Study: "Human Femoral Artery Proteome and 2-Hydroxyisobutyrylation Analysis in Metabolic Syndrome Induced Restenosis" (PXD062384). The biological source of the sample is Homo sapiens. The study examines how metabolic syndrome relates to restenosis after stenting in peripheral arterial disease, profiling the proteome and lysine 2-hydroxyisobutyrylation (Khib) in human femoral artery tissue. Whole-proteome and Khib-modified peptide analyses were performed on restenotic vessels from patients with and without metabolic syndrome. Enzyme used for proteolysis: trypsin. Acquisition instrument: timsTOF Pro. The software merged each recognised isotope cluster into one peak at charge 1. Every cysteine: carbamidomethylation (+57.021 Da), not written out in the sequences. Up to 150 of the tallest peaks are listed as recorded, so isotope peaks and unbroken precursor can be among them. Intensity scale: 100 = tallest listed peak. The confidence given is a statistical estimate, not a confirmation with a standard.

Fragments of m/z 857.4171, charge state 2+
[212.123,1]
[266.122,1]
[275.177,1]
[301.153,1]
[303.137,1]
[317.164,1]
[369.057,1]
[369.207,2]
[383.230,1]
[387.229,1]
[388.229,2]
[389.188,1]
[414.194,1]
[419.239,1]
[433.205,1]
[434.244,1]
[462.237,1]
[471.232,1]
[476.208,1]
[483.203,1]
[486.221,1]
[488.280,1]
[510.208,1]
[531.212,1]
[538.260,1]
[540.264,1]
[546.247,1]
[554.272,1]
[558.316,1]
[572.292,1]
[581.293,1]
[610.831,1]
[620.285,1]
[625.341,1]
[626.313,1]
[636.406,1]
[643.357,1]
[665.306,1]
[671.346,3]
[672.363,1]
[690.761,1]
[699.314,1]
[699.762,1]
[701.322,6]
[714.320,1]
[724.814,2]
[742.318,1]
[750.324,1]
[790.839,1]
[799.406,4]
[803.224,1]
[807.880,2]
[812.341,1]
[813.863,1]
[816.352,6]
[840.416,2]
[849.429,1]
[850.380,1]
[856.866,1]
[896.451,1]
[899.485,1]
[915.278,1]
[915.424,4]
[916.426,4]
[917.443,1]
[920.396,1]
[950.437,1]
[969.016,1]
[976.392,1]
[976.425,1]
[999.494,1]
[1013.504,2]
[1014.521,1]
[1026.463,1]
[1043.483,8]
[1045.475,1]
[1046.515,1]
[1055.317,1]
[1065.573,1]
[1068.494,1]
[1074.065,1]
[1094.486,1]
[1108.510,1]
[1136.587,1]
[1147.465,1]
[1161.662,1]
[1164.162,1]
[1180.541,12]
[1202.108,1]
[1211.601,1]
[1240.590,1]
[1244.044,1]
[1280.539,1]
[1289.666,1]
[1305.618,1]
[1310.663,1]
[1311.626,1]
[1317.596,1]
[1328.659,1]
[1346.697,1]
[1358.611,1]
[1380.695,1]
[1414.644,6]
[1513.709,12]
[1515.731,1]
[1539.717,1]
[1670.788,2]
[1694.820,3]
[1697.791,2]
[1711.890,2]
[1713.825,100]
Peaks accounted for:
mz,ion
538.260,y4
701.322,y5 +Y
816.352,y6 +D
915.424,y7 +V
1043.483,y8 +Q
1180.541,y9 +H
1414.644,y11 +SF
1513.709,y12 +V
387.229,b4
671.346,b6 +FH
799.406,b7 +Q
1013.504,b9 +VD
1539.717,b13
1026.463,y8-NH3
699.314,y11-NH3 2+
369.207,b4-H2O
643.357,a6
1713.825,precursor
471.232,int. VSFH
916.426,y7 iso1
Proposed peptide: TVVSFHQVDYTFDR
Est. probability: 99%
Other possibilities: none found
Modified residues: none | Mass error: +2.2 ppm | Matched intensity: 72% | Backbone bonds with an ion: 10 of 13 | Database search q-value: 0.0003 | Source protein: Tumor necrosis factor alpha-induced protein 8 (TNFAIP8, O95379) | Organism: Homo sapiens | Specificity: one end was not made by the enzyme | Order not shown by the fragments: T1-V2, T11-D13